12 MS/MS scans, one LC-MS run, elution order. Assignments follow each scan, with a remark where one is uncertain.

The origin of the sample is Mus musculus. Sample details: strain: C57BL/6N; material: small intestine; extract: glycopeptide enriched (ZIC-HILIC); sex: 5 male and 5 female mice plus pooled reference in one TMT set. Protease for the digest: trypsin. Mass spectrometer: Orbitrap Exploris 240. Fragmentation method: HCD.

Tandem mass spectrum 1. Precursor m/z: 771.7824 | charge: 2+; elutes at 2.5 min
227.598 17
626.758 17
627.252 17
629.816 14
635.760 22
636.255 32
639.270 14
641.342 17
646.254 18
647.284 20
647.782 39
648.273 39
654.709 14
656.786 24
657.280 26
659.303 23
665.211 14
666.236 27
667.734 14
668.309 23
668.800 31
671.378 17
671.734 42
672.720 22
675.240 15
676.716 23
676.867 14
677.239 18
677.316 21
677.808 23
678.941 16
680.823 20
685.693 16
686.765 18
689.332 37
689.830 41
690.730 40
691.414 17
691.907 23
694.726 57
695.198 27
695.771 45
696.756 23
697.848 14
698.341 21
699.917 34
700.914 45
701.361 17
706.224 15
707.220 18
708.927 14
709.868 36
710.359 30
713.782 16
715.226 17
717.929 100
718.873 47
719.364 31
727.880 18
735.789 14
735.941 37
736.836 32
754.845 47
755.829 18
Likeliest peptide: no confident match

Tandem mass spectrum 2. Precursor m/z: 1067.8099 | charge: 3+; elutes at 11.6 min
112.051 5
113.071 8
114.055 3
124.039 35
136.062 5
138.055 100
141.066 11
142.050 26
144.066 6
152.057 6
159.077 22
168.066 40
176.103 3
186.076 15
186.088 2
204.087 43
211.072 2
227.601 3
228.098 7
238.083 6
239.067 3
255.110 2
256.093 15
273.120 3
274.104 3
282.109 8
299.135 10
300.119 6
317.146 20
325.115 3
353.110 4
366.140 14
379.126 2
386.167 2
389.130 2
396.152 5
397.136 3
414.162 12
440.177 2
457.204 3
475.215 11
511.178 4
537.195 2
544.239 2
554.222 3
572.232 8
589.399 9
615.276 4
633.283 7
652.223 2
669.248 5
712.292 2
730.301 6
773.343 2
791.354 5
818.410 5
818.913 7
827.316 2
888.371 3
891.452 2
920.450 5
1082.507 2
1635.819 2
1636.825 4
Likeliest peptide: unassigned

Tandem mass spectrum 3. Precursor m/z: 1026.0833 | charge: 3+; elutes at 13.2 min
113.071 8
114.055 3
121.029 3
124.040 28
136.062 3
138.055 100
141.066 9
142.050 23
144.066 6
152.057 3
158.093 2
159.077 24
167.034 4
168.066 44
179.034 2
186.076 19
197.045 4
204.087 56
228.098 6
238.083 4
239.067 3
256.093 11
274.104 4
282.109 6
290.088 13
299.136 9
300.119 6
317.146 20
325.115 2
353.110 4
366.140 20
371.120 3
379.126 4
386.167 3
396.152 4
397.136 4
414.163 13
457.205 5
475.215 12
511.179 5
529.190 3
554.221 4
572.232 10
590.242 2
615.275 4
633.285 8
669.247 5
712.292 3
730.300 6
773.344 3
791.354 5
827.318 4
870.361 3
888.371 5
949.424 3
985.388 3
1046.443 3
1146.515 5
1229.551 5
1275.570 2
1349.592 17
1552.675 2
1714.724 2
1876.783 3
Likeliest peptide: not identified

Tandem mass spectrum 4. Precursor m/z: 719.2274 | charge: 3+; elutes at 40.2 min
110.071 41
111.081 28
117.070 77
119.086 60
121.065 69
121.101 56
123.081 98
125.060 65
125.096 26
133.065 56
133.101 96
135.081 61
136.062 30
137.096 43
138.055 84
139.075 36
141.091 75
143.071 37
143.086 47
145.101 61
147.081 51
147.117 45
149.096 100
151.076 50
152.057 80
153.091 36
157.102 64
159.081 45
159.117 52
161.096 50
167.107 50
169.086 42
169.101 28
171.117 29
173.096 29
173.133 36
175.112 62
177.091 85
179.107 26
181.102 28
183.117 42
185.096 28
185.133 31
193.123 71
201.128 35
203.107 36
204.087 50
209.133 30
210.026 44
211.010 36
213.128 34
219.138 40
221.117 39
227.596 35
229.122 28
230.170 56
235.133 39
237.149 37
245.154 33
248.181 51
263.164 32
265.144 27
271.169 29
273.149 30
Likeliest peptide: unassigned

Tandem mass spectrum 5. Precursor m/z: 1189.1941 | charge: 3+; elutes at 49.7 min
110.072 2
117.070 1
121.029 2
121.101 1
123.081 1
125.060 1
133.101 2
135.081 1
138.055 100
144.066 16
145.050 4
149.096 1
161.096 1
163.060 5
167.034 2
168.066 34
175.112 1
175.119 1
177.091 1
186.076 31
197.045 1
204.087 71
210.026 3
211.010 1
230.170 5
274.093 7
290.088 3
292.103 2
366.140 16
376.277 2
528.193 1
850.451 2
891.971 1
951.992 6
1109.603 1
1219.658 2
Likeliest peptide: no peptide assigned

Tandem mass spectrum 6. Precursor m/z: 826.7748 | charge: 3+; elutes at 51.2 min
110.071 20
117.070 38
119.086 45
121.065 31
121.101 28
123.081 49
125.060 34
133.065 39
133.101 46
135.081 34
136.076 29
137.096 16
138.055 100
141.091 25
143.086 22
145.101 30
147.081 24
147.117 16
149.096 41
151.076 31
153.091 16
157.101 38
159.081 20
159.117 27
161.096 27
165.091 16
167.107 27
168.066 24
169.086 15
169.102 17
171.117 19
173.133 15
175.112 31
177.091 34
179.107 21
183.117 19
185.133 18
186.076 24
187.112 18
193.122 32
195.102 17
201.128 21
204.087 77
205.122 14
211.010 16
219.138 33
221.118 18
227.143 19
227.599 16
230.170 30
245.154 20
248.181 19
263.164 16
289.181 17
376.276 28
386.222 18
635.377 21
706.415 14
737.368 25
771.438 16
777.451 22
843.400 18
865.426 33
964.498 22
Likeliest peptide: (+229.16)-YHAAVLTNSAEWEAAC(+57.02)VK(+229.16)
Est. probability: 0.90
Organism: Mus musculus; Order not shown by the fragments: Y1-V5, L6-E13, C16-V17
Interpreted peaks: 110.071: Imm-H, 136.076: Imm-Y, 230.170: cleaved tag, 376.276: y1, 386.222: b5^2, 635.377: y3, 706.415: y4, 771.438: b5, 777.451: y5

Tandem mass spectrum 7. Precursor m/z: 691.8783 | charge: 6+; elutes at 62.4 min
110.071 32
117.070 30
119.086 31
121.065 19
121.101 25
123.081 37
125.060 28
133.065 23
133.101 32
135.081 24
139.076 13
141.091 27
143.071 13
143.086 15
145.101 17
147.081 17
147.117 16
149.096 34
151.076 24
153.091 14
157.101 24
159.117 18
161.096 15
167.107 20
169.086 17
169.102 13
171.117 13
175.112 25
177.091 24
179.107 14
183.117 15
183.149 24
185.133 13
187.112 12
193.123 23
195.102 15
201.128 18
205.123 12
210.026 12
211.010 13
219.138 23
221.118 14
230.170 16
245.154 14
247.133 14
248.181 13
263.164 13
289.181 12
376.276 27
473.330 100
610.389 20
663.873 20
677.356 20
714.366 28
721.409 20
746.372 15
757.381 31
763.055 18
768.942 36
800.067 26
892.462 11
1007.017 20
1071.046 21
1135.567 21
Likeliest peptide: (+229.16)-TYQVVLGEHERGVEEGQEQVIPINAGDLFVHPK(+229.16)
Est. probability: 0.90
Organism: Mus musculus; Order not shown by the fragments: T1-V4, V5-G16, V20-I21, P22-I23, N24-V30
Interpreted peaks: 110.071: Imm-H, 230.170: cleaved tag, 376.276: y1, 473.330: y2, 610.389: y3, 663.873: y10^2, 714.366: b17^3, 721.409: b4, 757.381: b18^3, 768.942: y12^2, 800.067: b19^3, 1007.017: b16^2, 1071.046: b17^2, 1135.567: b18^2

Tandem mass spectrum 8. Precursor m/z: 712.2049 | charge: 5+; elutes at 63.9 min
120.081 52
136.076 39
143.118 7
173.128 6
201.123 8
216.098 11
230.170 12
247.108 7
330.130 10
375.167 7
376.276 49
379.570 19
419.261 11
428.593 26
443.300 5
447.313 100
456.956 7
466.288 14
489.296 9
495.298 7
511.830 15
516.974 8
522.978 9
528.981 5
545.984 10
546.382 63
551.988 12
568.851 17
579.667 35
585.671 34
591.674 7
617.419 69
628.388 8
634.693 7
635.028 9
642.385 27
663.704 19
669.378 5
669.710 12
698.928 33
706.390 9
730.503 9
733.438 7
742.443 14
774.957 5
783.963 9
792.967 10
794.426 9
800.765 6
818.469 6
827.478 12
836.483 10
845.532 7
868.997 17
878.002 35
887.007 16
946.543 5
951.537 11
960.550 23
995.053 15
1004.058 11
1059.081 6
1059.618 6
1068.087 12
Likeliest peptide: (+229.16)-GK(+229.16)QIHNFISTSTFSQYTVVDDIAVAK(+229.16)
Est. probability: 0.99
Organism: Mus musculus; Order not shown by the fragments: G1-I4, F13-S14, Y16-V18
Interpreted peaks: 120.081: Imm-F, 136.076: Imm-Y, 173.128: internal IS-CO, 201.123: internal IS, 216.098: internal SQ, 230.170: cleaved tag, 330.130: internal VDD, 376.276: y1, 379.570: b6^3, 428.593: b7^3, 443.300: b4^2, 447.313: y2, 466.288: b8^3, 495.298: b9^3, 511.830: b5^2, 528.981: b10^3, 546.382: y3, 568.851: b6^2, 591.674: b12^3, 617.419: y4, 642.385: b7^2, 669.710: b14^3, 698.928: b8^2, 730.503: y5, 733.438: b9-H2O^2, 742.443: b9^2, 783.963: b10-H2O^2, 792.967: b10^2, 827.478: b11-H2O^2, 836.483: b11^2, 845.532: y6, 878.002: b12-H2O^2, 887.007: b12^2, 951.537: b13-H2O^2, 960.550: y7, 995.053: b14-H2O^2, 1004.058: b14^2, 1059.081: b15-H2O^2, 1059.618: y8, 1068.087: b15^2

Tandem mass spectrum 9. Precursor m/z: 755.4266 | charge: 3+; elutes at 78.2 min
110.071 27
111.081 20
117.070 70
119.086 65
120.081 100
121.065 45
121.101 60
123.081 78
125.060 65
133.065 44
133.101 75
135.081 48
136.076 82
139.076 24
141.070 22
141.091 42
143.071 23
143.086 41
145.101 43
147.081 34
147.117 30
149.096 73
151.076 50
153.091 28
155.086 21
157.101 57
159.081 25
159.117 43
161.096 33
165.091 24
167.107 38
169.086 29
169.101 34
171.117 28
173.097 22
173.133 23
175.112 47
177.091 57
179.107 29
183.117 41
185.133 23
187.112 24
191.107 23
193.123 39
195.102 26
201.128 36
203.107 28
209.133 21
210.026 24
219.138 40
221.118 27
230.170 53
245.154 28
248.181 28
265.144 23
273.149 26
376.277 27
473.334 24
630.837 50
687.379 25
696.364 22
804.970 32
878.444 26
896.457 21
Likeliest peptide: (+229.16)-FSTETTFLVDK(+229.16)YEIL
Est. probability: 0.45
Other contenders: none of these (0.55)
Interpreted peaks: 120.081: Imm-F, 136.076: Imm-Y, 230.170: cleaved tag, 878.444: b6-H2O, 896.457: b6

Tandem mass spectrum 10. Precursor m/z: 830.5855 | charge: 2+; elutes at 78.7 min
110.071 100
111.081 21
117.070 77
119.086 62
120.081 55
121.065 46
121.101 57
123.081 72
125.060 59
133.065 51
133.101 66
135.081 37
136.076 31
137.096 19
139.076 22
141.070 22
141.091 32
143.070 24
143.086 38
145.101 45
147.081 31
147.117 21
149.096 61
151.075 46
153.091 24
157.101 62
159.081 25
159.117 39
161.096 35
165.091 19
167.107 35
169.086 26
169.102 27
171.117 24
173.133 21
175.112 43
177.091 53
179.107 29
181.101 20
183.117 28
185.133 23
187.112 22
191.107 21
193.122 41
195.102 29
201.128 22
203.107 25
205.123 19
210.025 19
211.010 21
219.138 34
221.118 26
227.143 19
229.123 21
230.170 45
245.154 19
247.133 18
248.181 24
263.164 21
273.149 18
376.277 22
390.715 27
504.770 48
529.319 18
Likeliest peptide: unknown

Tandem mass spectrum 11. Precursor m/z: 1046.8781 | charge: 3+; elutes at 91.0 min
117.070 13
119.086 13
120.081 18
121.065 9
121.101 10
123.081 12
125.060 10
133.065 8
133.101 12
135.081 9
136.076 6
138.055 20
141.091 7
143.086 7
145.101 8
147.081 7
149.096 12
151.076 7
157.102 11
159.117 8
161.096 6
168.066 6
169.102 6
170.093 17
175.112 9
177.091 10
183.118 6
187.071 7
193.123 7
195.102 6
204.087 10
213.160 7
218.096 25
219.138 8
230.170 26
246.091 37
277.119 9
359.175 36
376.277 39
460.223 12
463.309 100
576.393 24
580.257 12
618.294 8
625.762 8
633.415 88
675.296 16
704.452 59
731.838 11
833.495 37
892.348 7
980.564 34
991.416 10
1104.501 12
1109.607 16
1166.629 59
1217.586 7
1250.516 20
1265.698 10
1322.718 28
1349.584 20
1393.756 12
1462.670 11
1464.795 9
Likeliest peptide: (+229.16)-AHLRRHTGEK(+229.16)PFAC(+57.02)TWPGC(+57.02)GWR
Est. probability: 0.50
Other contenders: (+229.16)-IWAQSRSMYENRPMSPSPASGLSK(+229.16) (0.15); none of these (0.35)
The fragments do not clearly separate these candidates.
Interpreted peaks (best match): 120.081: Imm-F, 230.170: cleaved tag, 625.762: y10^2, 980.564: b13^2, 1250.516: y10

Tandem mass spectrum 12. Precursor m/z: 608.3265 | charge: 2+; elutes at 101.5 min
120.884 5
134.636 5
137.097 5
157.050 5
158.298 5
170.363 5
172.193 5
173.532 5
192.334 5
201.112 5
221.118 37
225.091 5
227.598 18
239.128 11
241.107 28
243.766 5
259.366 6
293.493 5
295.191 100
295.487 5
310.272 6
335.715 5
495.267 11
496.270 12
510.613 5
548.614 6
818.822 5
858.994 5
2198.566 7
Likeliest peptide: not identified